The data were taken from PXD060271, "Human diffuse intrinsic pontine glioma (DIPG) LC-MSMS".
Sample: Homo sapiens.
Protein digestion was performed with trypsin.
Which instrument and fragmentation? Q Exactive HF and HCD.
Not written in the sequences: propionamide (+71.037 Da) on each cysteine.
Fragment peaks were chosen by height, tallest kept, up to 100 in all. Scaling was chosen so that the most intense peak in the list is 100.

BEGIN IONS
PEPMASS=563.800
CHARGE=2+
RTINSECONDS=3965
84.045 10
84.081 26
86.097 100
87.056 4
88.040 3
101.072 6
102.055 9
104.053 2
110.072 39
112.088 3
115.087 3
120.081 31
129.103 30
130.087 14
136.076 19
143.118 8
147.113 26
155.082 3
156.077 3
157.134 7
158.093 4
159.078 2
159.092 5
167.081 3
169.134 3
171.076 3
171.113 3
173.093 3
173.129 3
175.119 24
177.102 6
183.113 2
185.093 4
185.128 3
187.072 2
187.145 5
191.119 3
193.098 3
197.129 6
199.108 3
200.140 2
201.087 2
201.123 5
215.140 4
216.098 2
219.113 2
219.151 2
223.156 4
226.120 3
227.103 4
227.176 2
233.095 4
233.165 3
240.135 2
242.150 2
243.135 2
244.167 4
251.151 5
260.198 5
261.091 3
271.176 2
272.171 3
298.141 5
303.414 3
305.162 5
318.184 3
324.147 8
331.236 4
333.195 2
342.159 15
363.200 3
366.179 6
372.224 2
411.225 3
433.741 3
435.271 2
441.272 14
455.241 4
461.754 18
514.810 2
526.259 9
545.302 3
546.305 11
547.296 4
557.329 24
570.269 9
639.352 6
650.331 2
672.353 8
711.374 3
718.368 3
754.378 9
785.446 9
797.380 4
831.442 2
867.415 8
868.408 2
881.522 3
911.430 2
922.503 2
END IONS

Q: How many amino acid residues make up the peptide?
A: Peptide length = 10 residues.

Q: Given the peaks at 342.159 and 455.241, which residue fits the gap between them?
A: Spacing 113.082 -> leucine or isoleucine (L/I), residue mass 113.084.

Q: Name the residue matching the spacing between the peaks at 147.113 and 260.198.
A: Taking the difference yields 113.085, in agreement with leucine or isoleucine (L/I), residue mass 113.084.

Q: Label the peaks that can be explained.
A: 147.113 is y1+, 260.198 is y2+, 331.236 is y3+, 557.329 is y5+, 672.353 is y6+, 785.446 is y7+, 922.503 is y8+, 461.754 is y8++, 342.159 is b3+, 455.241 is b4+, 570.269 is b5+, 867.415 is b8+, 129.103 is y1-H2O+, 130.087 is y1-NH3+, 324.147 is b3-H2O+, 177.102 is a2+, 157.134 is internal-AL-CO, 173.093 is internal-EA-CO, 185.128 is internal-AL, 199.108 is internal-PE-CO, 201.087 is internal-EA, 223.156 is internal-HI-CO, 227.103 is internal-PE, 251.151 is internal-HI, 298.141 is internal-PEA, 366.179 is internal-HID, 411.225 is internal-PEAL, 84.045 is immonium E-H2O, 84.081 is immonium K-NH3, 86.097 is immonium L/I, 88.040 is immonium D, 102.055 is immonium E, 110.072 is immonium H, 120.081 is immonium F

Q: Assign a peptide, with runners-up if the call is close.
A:
  GFHIDPEALK 99%

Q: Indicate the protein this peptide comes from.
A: Protein LIAT1 (LIAT1, Q6ZQX7), residues 314 to 323.